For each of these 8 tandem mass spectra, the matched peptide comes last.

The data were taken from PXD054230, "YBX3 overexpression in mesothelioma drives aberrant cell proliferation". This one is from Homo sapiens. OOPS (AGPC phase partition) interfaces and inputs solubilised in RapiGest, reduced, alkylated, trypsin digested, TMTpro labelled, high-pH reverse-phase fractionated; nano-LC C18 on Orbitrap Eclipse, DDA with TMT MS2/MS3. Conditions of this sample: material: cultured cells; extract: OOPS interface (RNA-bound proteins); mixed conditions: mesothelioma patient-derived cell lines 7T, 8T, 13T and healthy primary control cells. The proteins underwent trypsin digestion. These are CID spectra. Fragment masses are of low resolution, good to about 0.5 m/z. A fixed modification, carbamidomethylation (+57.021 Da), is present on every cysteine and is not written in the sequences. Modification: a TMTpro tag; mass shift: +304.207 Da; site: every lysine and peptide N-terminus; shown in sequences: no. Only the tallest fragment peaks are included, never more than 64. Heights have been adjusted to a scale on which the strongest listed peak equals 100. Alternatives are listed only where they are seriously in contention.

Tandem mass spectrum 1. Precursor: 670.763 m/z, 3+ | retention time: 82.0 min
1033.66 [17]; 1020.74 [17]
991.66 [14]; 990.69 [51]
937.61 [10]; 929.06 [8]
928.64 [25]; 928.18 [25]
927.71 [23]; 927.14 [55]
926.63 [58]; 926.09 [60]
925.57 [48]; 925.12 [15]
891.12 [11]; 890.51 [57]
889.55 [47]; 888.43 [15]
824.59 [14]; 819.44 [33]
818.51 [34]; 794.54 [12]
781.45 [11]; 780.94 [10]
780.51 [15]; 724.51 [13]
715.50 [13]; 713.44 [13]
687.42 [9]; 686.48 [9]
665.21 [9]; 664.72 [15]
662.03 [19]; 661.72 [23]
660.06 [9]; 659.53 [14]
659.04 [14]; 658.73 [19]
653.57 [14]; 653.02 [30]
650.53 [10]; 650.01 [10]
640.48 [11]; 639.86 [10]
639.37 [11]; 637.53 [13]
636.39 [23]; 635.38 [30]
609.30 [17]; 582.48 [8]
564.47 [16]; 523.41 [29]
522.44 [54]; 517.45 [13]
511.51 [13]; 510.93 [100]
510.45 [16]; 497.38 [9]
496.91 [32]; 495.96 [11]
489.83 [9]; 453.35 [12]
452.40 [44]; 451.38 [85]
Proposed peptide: KSPVPVETLK
Assignment confidence: 0.99
PTMs: only the fixed ones
Molecular formula: C74[13C]21H163N15[15N]6O24
Intensity explained: 24%
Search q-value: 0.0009
Protein match: Leucine-rich repeat flightless-interacting protein 1 (LRRFIP1, Q32MZ4)
Residues: 580-589
Species: Homo sapiens
Order not fixed by the main ion series: K1-S2, P3-V4, P5-V6, E7-T8
Peak annotations:
  451.38 y1
  495.96 y6^2
  510.93 b4^2
  564.47 y2
  609.30 b6^2
  780.51 b9^2
  794.54 y4
  824.59 b2
  990.69 y6
  991.66 y6 isotope
  1020.74 b4

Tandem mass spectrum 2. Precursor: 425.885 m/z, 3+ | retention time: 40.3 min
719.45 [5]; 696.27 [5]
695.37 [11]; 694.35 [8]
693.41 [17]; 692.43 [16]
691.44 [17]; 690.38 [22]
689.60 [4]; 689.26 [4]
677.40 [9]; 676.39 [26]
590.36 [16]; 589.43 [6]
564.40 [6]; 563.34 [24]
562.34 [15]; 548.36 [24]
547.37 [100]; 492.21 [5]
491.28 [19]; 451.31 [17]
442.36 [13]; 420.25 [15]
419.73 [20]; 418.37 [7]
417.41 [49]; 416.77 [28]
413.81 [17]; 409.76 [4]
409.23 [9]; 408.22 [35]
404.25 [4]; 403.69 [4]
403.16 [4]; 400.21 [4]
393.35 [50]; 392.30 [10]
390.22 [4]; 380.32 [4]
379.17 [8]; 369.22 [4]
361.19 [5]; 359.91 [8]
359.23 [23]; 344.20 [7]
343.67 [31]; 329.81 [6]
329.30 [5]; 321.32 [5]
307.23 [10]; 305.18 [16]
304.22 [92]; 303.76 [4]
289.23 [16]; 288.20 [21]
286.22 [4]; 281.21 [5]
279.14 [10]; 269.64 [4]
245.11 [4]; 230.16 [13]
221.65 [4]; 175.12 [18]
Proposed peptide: HDEVVCGR
Assignment confidence: 0.99
PTMs: only the fixed ones
Molecular formula: C46[13C]7H87N15[15N]2O17S
Intensity explained: 25%
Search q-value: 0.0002
Protein match: Serine/threonine-protein kinase RIO3 (RIOK3, O14730)
Residues: 166-173
Species: Homo sapiens
Order not fixed by the main ion series: C6-G7
Peak annotations:
  175.12 y1
  279.14 b2^2
  343.67 b3^2
  392.30 y3
  393.35 b4^2
  417.41 y7^2
  420.25 precursor-H2O^3
  442.36 b1
  491.28 y4
  492.21 y4 isotope
  590.36 y5
  719.45 y6

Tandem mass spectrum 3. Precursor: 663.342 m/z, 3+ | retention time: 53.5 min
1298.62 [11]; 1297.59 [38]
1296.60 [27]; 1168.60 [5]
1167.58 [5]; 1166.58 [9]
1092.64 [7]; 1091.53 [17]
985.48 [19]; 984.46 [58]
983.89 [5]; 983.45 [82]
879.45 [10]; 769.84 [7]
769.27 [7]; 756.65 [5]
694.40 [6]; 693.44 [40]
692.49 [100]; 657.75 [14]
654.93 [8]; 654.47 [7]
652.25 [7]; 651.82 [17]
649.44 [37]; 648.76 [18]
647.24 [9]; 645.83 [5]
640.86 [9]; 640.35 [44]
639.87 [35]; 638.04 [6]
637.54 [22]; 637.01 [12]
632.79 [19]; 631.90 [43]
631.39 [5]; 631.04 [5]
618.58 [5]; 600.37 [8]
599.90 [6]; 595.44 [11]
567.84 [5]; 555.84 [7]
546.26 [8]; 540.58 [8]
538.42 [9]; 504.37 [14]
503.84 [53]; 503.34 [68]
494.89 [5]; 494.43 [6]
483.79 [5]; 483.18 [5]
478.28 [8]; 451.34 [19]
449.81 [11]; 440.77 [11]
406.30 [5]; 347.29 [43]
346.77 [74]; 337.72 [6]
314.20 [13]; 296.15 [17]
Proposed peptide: ETSMTEPSEPGSK
Assignment confidence: 0.99
PTMs: only the fixed ones
Molecular formula: C71[13C]14H140N16[15N]4O31S
Intensity explained: 44%
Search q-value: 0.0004
Protein match: G patch domain-containing protein 8 (GPATCH8, Q9UKJ3)
Residues: 467-479
Species: Homo sapiens
Order not fixed by the main ion series: E1-M4, S8-E9
Peak annotations:
  346.77 y4^2
  406.30 a1
  451.34 y1
  494.43 y7-H2O^2
  503.34 y7^2
  538.42 y2
  540.58 b7^2
  567.84 y8^2
  595.44 y3
  618.58 y9^2
  639.87 b9-H2O^2
  648.76 b9^2
  657.75 precursor-H2O^3
  692.49 y4
  693.44 y4 isotope
  983.45 b6
  1296.60 b9

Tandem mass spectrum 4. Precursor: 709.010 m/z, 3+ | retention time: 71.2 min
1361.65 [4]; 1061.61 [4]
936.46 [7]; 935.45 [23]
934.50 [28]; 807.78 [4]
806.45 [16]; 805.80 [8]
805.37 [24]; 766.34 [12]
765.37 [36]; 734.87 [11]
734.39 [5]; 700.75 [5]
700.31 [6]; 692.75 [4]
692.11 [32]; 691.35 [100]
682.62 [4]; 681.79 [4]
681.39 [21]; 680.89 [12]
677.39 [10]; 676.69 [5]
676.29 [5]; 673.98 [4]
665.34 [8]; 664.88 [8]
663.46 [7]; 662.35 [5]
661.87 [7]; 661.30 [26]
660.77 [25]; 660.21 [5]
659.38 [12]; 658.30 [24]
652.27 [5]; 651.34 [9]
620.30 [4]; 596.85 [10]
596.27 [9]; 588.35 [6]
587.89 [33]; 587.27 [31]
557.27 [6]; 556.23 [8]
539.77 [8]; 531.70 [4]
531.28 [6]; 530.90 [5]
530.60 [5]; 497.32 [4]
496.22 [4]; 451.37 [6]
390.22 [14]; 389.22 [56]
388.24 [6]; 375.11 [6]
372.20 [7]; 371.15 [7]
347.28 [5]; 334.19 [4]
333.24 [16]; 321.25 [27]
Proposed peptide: DNCAPESIEFPVSEAR
Assignment confidence: 0.90
PTMs: only the fixed ones
Molecular formula: C84[13C]7H142N22[15N]2O32S
Intensity explained: 30%
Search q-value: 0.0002
Protein match: Integrin beta-3 (ITGB3, P05106)
Residues: 73-88
Species: Homo sapiens
Order not fixed by the main ion series: D1-A4, P5-S7, P11-S13, E14-R16
Peak annotations:
  375.11 y3
  539.77 b7^2
  587.27 b8-H2O^2
  596.27 b8^2
  658.30 y6
  659.38 y6 isotope
  661.30 b9^2
  676.29 b3-H2O
  677.39 b3-NH3
  680.89 y12^2
  734.39 b10^2
  765.37 b4
  766.34 b4 isotope
  805.37 y7
  934.50 y8

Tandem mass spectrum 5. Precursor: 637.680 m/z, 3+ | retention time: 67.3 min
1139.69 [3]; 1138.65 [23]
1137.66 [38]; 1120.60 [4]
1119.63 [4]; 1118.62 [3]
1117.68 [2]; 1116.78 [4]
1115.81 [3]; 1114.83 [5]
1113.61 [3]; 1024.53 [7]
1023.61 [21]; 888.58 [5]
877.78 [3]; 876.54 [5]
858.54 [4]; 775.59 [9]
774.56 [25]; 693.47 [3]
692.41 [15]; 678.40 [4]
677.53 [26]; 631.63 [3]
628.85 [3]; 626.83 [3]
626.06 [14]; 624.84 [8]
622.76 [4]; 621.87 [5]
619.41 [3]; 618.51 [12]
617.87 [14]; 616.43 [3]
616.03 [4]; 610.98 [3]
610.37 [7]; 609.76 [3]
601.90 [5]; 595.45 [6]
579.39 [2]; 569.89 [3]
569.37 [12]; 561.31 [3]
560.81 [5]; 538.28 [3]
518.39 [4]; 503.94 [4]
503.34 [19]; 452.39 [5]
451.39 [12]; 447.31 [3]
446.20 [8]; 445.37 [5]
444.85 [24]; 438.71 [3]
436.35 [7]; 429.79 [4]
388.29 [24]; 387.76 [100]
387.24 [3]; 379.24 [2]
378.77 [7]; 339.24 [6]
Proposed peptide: CLNPSFNPPEK
Assignment confidence: 0.99
PTMs: only the fixed ones
Molecular formula: C73[13C]14H137N17[15N]4O24S
Intensity explained: 66%
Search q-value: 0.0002
Protein match: Follistatin-related protein 1 (FSTL1, Q12841)
Residues: 221-231
Species: Homo sapiens
Order not fixed by the main ion series: C1-N3, P4-S5, P9-E10
Peak annotations:
  387.76 y4^2
  444.85 y5^2
  451.39 y1
  452.39 y1 isotope
  503.34 b6-H2O^2
  518.39 y6^2
  569.37 b7^2
  610.37 y8^2
  617.87 b8^2
  677.53 y3
  678.40 y3 isotope
  692.41 b3
  693.47 b3 isotope
  774.56 y4
  775.59 y4 isotope
  858.54 b5-H2O
  876.54 b5
  888.58 y5
  1023.61 b6
  1024.53 b6 isotope
  1119.63 b7-H2O
  1137.66 b7
  1138.65 b7 isotope

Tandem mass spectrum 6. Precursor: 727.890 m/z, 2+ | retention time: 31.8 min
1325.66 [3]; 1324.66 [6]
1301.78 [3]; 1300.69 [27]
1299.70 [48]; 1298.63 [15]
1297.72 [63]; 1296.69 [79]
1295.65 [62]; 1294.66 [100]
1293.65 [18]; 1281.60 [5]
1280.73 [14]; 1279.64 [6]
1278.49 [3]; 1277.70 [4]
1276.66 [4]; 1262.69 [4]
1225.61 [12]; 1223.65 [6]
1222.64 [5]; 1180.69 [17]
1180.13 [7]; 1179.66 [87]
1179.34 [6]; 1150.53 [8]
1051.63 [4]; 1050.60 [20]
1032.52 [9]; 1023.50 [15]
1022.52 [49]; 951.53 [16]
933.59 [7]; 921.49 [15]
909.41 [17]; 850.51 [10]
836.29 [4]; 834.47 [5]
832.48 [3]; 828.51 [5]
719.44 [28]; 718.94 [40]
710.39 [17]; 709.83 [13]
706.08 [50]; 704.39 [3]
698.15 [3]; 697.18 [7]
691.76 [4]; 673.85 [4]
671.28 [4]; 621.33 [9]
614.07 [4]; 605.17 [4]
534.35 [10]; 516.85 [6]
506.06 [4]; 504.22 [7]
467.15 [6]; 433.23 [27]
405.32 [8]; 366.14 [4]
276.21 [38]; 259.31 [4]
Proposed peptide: QTSTQTVETR
Assignment confidence: 0.99
PTMs: only the fixed ones
Molecular formula: C53[13C]7H104N16[15N]2O23
Intensity explained: 37%
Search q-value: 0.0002
Protein match: KN motif and ankyrin repeat domain-containing protein 1 (KANK1, Q14678)
Residues: 706-715
Species: Homo sapiens
Order not fixed by the main ion series: T4-Q5
Peak annotations:
  276.21 y2
  405.32 a1 or y3
  433.23 b1
  504.22 y4
  534.35 b2
  621.33 b3
  704.39 b4-H2O
  718.94 precursor-H2O^2
  832.48 b5-H2O
  834.47 y7
  850.51 b5
  921.49 y8
  933.59 b6-H2O
  951.53 b6
  1022.52 y9
  1023.50 y9 isotope
  1032.52 b7-H2O
  1050.60 b7
  1051.63 b7 isotope
  1179.66 b8
  1262.69 b9-H2O
  1280.73 b9
  1281.60 b9 isotope

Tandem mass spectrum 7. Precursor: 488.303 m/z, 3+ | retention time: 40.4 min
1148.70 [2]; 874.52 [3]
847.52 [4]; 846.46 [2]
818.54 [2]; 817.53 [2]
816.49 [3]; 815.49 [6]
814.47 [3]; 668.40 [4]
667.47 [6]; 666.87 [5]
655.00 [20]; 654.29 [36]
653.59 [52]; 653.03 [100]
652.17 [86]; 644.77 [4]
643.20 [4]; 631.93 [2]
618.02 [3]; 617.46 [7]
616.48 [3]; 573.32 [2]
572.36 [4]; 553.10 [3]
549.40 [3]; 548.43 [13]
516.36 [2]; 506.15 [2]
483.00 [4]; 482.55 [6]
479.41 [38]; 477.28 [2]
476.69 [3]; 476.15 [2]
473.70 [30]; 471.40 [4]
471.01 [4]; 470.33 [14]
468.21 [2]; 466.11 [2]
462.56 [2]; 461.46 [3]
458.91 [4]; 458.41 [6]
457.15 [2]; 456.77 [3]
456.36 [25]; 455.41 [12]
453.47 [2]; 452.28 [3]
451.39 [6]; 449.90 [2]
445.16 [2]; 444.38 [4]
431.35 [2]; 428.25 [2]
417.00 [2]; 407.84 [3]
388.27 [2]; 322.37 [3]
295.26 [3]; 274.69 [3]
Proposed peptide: RQPQTPK
Assignment confidence: 0.90
PTMs: only the fixed ones
Molecular formula: C52[13C]14H113N15[15N]4O17
Intensity explained: 8%
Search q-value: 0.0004
Protein match: Proliferation marker protein Ki-67 (MKI67, P46013)
Residues: 2422-2428
Species: Homo sapiens
Order not fixed by the main ion series: P3-Q4
Peak annotations:
  407.84 b4^2
  451.39 y1
  458.41 b5^2
  461.46 b1
  548.43 y2
  549.40 y2 isotope
  572.36 b2-NH3
  573.32 b2-NH3 isotope
  814.47 b4
  874.52 y5

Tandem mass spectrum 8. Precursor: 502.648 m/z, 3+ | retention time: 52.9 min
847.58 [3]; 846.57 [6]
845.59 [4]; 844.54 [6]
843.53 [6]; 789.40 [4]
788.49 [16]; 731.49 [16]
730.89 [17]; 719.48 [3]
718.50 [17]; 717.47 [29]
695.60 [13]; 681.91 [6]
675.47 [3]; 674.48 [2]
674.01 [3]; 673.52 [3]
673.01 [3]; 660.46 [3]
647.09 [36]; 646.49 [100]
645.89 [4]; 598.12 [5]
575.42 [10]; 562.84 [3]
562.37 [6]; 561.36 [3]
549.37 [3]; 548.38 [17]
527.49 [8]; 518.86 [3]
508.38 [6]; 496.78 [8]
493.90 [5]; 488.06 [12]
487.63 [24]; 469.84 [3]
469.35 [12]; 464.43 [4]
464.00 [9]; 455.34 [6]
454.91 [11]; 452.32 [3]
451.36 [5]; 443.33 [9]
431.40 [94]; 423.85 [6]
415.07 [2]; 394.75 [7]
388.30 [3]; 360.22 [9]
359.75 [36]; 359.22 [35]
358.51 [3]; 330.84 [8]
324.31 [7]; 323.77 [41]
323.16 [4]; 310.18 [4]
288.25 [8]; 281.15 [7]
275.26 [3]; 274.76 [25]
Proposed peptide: QQVQPLGK
Assignment confidence: 0.90
PTMs: only the fixed ones
Molecular formula: C55[13C]14H118N14[15N]4O18
Intensity explained: 14%
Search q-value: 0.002
Protein match: Coiled-coil domain-containing protein 137 (CCDC137, Q6PK04)
Residues: 27-34
Species: Homo sapiens
Order not fixed by the main ion series: Q1-Q2
Peak annotations:
  330.84 b3^2
  359.75 y4^2
  423.85 y5^2
  443.33 b5^2
  451.36 y1
  496.78 precursor-H2O^3
  508.38 y2
  561.36 b2
  660.46 b3
  788.49 b4
  789.40 b4 isotope
  846.57 y5
  847.58 y5 isotope